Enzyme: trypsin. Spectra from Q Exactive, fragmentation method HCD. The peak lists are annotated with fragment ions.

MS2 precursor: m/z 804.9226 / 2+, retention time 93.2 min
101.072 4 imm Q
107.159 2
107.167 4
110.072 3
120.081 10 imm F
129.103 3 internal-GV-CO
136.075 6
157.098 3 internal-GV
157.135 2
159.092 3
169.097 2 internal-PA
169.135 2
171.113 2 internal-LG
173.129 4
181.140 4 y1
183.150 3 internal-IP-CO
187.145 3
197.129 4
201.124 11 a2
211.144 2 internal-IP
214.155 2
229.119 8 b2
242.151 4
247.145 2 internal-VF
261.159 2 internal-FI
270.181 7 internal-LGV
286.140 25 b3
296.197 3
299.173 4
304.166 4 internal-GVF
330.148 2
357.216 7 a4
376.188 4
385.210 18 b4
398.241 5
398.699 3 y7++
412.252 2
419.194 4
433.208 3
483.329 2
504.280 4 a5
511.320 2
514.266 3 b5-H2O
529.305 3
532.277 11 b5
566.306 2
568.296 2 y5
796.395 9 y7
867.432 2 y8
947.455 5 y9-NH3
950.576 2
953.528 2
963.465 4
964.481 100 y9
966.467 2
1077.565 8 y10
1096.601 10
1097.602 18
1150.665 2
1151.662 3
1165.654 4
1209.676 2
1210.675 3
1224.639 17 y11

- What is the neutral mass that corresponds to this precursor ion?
  A neutral mass of 1607.831 Da follows from (m/z − 1.00728) × 2.

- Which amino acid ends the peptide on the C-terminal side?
  R (arginine).

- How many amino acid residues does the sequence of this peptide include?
  It contains 15 residues.

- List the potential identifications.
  {"DLGVFIPAPMAQGMR(+6.02)": "very strong"}